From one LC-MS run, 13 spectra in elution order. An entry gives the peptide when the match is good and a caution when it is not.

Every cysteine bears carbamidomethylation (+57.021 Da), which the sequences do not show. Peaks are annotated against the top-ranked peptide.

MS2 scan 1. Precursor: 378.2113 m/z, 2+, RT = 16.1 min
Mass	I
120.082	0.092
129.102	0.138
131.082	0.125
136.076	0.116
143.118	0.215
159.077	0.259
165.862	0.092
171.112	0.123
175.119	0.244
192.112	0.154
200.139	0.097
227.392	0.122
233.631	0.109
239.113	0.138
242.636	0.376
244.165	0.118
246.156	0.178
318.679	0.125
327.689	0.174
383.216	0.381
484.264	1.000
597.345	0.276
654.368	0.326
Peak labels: 131.082 -> a2; 143.118 -> internal GL-CO; 159.077 -> b2; 171.112 -> internal GL; 175.119 -> y1; 233.631 -> y4-H2O^2; 239.113 -> internal TH; 242.636 -> y4^2; 244.165 -> a3; 246.156 -> y2; 327.689 -> y6^2; 383.216 -> y3; 484.264 -> y4; 597.345 -> y5; 654.368 -> y6
Suggested sequence: TGLTHAR
Probability correct: 99%
Modified residues: none | Formula: C31H54N12O10 | From protein: Putative lipoprotein YfiB (yfiB, P07021) | Order taken from the database: none

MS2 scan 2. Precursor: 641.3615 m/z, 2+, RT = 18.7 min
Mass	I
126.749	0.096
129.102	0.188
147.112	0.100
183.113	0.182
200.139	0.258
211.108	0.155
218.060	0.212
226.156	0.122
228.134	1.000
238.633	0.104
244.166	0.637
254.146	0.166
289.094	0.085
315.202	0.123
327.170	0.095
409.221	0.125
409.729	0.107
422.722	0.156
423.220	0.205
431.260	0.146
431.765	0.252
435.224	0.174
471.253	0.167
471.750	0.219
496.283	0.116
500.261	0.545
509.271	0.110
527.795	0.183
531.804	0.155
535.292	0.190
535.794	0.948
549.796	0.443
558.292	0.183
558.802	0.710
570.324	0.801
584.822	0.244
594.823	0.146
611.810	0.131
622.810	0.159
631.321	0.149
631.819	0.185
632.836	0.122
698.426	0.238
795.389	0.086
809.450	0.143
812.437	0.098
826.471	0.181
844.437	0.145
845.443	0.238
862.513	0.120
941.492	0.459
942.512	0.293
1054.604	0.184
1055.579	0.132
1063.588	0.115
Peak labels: 129.102 -> y1-H2O; 147.112 -> y1; 200.139 -> a2; 211.108 -> b2-NH3; 226.156 -> y2-H2O; 228.134 -> b2; 244.166 -> y2; 315.202 -> y3; 471.253 -> y9^2; 527.795 -> y10^2; 570.324 -> y6; 584.822 -> y11^2; 632.836 -> parent-NH3^2; 698.426 -> y7; 809.450 -> b7; 826.471 -> y8; 941.492 -> y9; 1054.604 -> y10
Suggested sequence: LNIDQKPGTAPK
Probability correct: 75%

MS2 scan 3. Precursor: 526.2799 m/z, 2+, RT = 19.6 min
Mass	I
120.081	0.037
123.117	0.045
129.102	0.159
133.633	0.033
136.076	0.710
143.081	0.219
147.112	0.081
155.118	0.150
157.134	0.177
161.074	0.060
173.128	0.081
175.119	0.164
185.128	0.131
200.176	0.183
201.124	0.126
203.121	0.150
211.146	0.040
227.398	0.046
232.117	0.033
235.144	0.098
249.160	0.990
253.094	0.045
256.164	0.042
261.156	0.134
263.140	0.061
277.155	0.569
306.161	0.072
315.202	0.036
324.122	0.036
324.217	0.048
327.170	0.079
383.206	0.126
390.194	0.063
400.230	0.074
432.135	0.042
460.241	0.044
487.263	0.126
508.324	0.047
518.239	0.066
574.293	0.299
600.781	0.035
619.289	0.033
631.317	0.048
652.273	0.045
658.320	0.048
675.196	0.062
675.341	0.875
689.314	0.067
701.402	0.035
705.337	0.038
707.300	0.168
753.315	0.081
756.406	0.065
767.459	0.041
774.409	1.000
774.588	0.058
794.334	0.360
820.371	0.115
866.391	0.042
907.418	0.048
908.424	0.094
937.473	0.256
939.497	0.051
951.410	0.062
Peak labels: 136.076 -> immonium Y; 173.128 -> internal VT-CO; 175.119 -> y1; 201.124 -> internal VT; 235.144 -> internal YV-CO; 249.160 -> a2; 263.140 -> internal YV; 277.155 -> b2; 383.206 -> y3-NH3; 400.230 -> y3; 487.263 -> y4; 574.293 -> y5; 658.320 -> y6-NH3; 675.341 -> y6; 756.406 -> y7-H2O; 774.409 -> y7; 937.473 -> y8
Suggested sequence: IYVTSSPQR picked at isotope +1
Probability correct: 90%
Modified residues: none | Formula: C46H75N13O15 | From protein: Cell division control protein 7 (CDC7, P06243) | Order taken from the database: P7-Q8

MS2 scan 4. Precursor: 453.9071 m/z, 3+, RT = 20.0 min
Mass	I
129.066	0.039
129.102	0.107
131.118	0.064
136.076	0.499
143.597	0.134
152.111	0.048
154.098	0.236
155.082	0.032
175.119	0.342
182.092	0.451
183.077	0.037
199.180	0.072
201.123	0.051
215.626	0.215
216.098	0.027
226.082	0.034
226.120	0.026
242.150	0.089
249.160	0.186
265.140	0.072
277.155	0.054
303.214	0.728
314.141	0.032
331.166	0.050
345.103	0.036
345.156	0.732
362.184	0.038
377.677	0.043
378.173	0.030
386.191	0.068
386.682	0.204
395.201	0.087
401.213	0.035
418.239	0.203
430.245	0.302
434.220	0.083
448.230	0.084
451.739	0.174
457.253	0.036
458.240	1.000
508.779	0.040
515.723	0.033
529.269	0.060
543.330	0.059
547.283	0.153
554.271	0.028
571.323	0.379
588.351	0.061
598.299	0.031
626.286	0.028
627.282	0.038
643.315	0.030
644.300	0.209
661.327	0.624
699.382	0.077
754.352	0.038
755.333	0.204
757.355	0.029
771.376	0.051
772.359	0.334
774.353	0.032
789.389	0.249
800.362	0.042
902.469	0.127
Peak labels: nothing assigned
Suggested sequence: none found

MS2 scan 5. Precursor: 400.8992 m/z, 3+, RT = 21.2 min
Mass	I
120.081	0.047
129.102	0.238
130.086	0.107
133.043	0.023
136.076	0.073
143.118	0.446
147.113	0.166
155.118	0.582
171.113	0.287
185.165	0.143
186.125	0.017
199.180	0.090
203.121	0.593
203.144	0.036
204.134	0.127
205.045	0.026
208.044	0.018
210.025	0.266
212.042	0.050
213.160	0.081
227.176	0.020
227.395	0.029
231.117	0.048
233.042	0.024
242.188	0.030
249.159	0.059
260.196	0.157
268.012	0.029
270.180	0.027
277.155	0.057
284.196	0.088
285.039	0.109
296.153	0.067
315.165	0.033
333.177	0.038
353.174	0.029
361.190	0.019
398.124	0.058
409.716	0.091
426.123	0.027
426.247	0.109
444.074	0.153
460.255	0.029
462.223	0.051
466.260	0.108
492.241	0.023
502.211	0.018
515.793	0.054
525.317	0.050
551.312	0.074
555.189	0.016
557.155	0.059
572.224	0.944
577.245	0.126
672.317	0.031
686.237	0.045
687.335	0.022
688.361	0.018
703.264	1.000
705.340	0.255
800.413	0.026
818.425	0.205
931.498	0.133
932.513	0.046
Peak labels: 129.102 -> y1-H2O; 130.086 -> y1-NH3; 143.118 -> a2; 147.113 -> y1; 171.113 -> b2; 186.125 -> y2-H2O; 204.134 -> y2; 242.188 -> a3; 270.180 -> b3; 284.196 -> internal AVL; 315.165 -> y3-H2O; 333.177 -> y3; 353.174 -> y6^2; 409.716 -> y7^2; 426.247 -> b8-NH3^2; 462.223 -> y4; 466.260 -> y8^2; 502.211 -> internal KDEE; 515.793 -> y9^2; 551.312 -> y10^2; 577.245 -> y5; 687.335 -> y6-H2O; 705.340 -> y6; 800.413 -> y7-H2O; 818.425 -> y7
Suggested sequence: VAVLIKDEEGK
Probability correct: 99%
Modified residues: none | Formula: C53H93N13O18 | From protein: cAMP-activated global transcriptional regulator CRP (crp, P0ACK0) | Order taken from the database: none

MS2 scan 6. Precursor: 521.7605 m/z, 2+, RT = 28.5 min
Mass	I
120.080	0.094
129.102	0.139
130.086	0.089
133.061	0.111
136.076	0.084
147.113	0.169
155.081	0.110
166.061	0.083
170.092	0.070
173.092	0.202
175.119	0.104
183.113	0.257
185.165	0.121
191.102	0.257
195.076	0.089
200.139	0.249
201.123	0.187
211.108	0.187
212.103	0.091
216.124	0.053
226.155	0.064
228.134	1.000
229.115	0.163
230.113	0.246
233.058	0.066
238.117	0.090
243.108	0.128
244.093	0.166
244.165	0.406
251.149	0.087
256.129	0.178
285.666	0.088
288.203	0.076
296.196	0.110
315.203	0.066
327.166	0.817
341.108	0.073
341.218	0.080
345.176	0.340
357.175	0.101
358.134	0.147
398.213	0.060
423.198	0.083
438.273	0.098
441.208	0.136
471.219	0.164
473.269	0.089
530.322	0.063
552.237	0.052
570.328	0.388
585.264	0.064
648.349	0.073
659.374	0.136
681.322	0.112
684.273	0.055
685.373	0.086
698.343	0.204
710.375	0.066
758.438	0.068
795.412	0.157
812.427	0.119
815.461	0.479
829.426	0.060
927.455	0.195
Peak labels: 173.092 -> y2-H2O; 191.102 -> y2; 200.139 -> a2; 211.108 -> b2-NH3; 228.134 -> b2; 230.113 -> y3-H2O; 238.117 -> internal PGT-H2O; 256.129 -> internal PGT; 327.166 -> y4-H2O; 341.218 -> b3; 345.176 -> y4; 357.175 -> internal IDQ; 358.134 -> internal DQN; 441.208 -> y5-H2O; 471.219 -> internal NIDQ; 681.322 -> b6-NH3; 698.343 -> b6
Suggested sequence: LNIDQNPGTA
Probability correct: 99%
Modified residues: none | Formula: C43H71N13O17 | From protein: Thioredoxin 1 (trxA, P0AA27) | Order taken from the database: L1-N2, D4-N6, P7-G8, T9-A10

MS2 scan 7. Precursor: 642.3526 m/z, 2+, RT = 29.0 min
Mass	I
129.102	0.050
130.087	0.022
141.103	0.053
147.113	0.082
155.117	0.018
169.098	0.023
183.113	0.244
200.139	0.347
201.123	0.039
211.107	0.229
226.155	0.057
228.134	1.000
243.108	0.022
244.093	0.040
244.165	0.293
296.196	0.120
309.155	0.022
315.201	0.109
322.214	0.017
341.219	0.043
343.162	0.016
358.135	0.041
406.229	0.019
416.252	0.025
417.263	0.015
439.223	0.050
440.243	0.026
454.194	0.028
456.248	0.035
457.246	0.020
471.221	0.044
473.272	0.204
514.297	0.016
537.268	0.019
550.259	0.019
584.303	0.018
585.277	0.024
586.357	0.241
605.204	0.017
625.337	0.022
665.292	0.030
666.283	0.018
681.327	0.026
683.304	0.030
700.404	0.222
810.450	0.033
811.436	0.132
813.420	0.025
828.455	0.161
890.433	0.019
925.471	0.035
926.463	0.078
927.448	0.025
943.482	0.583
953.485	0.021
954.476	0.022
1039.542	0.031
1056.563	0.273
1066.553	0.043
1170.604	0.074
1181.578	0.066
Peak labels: 129.102 -> y1-H2O; 130.087 -> y1-NH3; 141.103 -> internal AP-CO; 147.113 -> y1; 169.098 -> internal AP; 200.139 -> a2; 211.107 -> b2-NH3; 226.155 -> y2-H2O; 228.134 -> b2; 243.108 -> internal QN; 244.093 -> internal DQ; 244.165 -> y2; 315.201 -> y3; 341.219 -> b3; 343.162 -> internal NID; 358.135 -> internal DQN; 416.252 -> y4; 439.223 -> b4-NH3; 456.248 -> b4; 471.221 -> internal NIDQ; 473.272 -> y5; 584.303 -> b5; 586.357 -> y6; 681.327 -> b6-NH3; 700.404 -> y7; 810.450 -> y8-H2O; 811.436 -> b7; 828.455 -> y8; 925.471 -> y9-H2O; 926.463 -> y9-NH3; 943.482 -> y9; 1039.542 -> y10-NH3; 1056.563 -> y10; 1170.604 -> y11
Suggested sequence: LNIDQNLGTAPK
Probability correct: 75%

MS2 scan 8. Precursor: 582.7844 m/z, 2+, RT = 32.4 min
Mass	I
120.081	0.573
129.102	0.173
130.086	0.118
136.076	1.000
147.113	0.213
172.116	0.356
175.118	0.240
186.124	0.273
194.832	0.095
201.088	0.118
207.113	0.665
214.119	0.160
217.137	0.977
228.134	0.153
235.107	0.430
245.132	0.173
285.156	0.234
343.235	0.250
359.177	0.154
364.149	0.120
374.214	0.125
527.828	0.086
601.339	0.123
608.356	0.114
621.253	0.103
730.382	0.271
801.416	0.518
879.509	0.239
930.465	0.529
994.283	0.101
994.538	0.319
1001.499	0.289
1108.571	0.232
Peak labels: 136.076 -> immonium Y; 175.118 -> y1; 201.088 -> internal AE; 207.113 -> a2; 228.134 -> internal NL; 235.107 -> b2; 364.149 -> b3; 374.214 -> y3; 601.339 -> y5; 730.382 -> y6; 801.416 -> y7; 930.465 -> y8; 1001.499 -> y9
Suggested sequence: YAEAENLAQR
Probability correct: 99%
Modified residues: none | Formula: C49H77N15O18 | From protein: Phosphoenolpyruvate-dependent phosphotransferase system (ptsP, P37177) | Order taken from the database: N6-L7, A8-Q9

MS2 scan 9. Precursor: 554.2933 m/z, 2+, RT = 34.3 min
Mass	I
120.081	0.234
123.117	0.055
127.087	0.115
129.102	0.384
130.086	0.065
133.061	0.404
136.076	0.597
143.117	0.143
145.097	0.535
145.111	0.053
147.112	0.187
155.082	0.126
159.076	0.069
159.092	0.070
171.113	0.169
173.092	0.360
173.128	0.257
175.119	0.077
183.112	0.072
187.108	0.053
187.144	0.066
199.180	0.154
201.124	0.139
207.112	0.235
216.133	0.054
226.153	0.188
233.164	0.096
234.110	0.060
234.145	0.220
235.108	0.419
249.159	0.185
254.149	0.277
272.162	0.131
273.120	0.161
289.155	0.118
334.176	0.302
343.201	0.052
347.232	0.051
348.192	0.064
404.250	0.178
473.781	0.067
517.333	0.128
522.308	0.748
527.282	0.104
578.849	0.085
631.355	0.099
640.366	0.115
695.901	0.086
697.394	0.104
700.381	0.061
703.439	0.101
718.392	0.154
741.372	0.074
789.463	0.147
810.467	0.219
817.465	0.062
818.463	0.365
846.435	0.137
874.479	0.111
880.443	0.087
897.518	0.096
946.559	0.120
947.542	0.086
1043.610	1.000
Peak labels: 120.081 -> immonium F; 133.061 -> y1; 234.110 -> y2; 273.120 -> y3-H2O; 631.355 -> b5; 700.381 -> b6-H2O; 718.392 -> b6; 789.463 -> a7; 817.465 -> b7; 874.479 -> b8
Suggested sequence: RVDFISVGTN
Probability correct: 80%

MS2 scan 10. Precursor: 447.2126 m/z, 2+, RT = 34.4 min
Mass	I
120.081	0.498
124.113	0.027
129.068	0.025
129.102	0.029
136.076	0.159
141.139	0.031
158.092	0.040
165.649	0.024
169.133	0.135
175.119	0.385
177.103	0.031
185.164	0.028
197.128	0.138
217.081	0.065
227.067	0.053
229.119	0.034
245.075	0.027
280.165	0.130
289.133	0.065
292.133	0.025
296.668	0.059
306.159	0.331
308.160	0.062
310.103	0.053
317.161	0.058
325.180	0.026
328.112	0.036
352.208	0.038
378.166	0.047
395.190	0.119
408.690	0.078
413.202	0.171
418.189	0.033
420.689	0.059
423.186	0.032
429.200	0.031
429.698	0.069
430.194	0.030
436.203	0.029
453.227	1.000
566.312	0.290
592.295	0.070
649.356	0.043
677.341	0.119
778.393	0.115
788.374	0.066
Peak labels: 120.081 -> immonium F; 158.092 -> y1-NH3; 169.133 -> internal T[Dehydrated]L-CO; 175.119 -> y1; 197.128 -> internal T[Dehydrated]L; 217.081 -> a2; 227.067 -> b2-H2O; 245.075 -> b2; 289.133 -> y2-NH3; 306.159 -> y2; 310.103 -> b3-H2O; 325.180 -> y5^2; 328.112 -> b3; 423.186 -> b4-H2O; 436.203 -> y3-NH3; 453.227 -> y3; 566.312 -> y4; 649.356 -> y5; 778.393 -> y6
Suggested sequence: DET[Dehydrated]LFMR
Probability correct: 85%
Modified residues: dehydration on T3 | Formula: C39H60N10O12S | From protein: Bifunctional uridylyltransferase/uridylyl-removing enzyme (glnD, Q8X8Y6) | Order taken from the database: none

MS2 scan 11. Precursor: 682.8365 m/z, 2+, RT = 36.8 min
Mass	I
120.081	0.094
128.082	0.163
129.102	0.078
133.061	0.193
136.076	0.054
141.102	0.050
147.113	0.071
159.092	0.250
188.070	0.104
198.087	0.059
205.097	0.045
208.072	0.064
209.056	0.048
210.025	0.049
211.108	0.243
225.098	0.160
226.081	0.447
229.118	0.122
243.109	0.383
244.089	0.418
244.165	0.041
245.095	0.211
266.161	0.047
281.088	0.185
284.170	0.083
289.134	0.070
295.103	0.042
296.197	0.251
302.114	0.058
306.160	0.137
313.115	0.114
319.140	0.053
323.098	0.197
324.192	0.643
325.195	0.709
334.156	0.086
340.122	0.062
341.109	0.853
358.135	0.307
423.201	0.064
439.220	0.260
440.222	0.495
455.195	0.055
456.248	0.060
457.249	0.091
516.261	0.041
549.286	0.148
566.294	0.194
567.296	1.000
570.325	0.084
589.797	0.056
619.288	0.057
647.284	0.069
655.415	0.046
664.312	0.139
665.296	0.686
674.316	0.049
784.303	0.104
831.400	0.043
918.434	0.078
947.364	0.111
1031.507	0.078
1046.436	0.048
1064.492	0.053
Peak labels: 120.081 -> immonium F; 129.102 -> y1-H2O; 147.113 -> y1; 159.092 -> immonium W; 266.161 -> y2-H2O; 284.170 -> y2; 306.160 -> a2; 334.156 -> b2; 516.261 -> y8^2; 589.797 -> y9^2; 674.316 -> parent-NH3^2; 831.400 -> y6; 918.434 -> y7; 1031.507 -> y8
Suggested sequence: WFLSHCHIHK
Probability correct: 80%

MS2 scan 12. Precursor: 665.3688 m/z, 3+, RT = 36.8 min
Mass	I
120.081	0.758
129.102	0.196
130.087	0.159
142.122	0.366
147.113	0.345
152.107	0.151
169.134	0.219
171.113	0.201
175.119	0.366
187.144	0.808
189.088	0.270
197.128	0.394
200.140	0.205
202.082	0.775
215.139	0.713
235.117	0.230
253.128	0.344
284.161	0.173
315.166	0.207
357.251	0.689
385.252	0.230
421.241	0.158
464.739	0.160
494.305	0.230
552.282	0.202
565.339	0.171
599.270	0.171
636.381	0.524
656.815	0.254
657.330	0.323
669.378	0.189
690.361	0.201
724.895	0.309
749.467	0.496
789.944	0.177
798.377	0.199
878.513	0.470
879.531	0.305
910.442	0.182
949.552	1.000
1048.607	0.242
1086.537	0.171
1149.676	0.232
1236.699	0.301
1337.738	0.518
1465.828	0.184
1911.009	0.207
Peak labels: 129.102 -> y1-H2O; 130.087 -> y1-NH3; 147.113 -> y1; 171.113 -> internal VA; 187.144 -> a2; 189.088 -> internal TS; 197.128 -> b2-H2O; 202.082 -> internal SN; 215.139 -> b2; 235.117 -> internal HP; 284.161 -> b3-H2O; 315.166 -> internal SNI; 357.251 -> y3; 494.305 -> y4; 565.339 -> y5; 636.381 -> y6; 669.378 -> y13^2; 724.895 -> y14-NH3^2; 749.467 -> y7; 789.944 -> y15^2; 878.513 -> y8; 949.552 -> y9; 1048.607 -> y10; 1149.676 -> y11; 1236.699 -> y12; 1337.738 -> y13; 1465.828 -> y14
Suggested sequence: LTSNIQTSTVAELAAHPLK
Probability correct: 99%
Modified residues: none | Formula: C87H148N24O29 | From protein: Adenosine deaminase (add, Q8X661) | Order taken from the database: L1-T2, S3-N4, P17-L18

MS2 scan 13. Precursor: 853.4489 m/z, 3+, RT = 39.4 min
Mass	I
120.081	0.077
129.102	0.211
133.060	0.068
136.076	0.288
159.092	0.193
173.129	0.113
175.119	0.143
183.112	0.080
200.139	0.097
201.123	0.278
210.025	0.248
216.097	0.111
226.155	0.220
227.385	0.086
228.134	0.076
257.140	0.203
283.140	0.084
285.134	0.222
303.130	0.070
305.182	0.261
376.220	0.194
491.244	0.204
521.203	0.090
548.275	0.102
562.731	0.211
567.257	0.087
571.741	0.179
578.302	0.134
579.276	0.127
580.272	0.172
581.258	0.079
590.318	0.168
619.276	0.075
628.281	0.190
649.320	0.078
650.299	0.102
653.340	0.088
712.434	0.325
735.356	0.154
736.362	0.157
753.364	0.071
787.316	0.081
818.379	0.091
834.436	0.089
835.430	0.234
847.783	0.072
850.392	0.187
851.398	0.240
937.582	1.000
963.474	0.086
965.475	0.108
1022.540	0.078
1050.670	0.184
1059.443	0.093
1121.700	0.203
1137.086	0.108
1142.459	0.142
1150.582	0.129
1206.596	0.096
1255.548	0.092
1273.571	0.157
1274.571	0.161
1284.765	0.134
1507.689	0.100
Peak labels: 120.081 -> immonium F; 136.076 -> immonium Y; 175.119 -> y1; 216.097 -> internal NT; 226.155 -> internal PK; 257.140 -> a2; 285.134 -> b2; 571.741 -> b10-H2O^2; 628.281 -> b11-H2O^2; 712.434 -> y6; 787.316 -> b6; 850.392 -> b15-H2O^2; 937.582 -> y8; 963.474 -> b17-NH3^2; 1050.670 -> y9; 1059.443 -> b9; 1121.700 -> y10; 1137.086 -> y20^2; 1142.459 -> b10-H2O; 1255.548 -> b11-H2O; 1273.571 -> b11; 1274.571 -> b11 M+1; 1284.765 -> y11; 1507.689 -> b13
Suggested sequence: HFNCVEGNTTLYALPKPEVVLR picked at isotope +1
Probability correct: 90%
Modified residues: only the fixed ones | Formula: C115H181N31O33S | From protein: UPF0759 protein YecE (yecE, Q8XCI6) | Order taken from the database: H1-F2, N3-E6, G7-T9, T10-L11, P15-K16, P17-L21

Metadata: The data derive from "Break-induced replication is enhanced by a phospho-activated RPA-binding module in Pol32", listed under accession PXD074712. Species listed for the study: Escherichia coli and Saccharomyces cerevisiae. The study asks whether the Pol32 subunit of DNA polymerase delta contains a phosphorylation-regulated RPA-binding module that promotes break-induced replication. Recombinant Trx-Pol32 RBM fusion protein, expressed in E. coli, was phosphorylated in vitro by different TAP-tagged yeast kinases. Phosphorylation sites were then mapped by mass spectrometry. The sample: material: recombinant Trx-Pol32 RBM (aa 248-264) fusion protein expressed in E. coli; treatment: in vitro kinase reaction with TAP-tagged Cdc7. Protease: trypsin. For these measurements the instrument was Orbitrap Exploris 480 and fragmentation was done by HCD.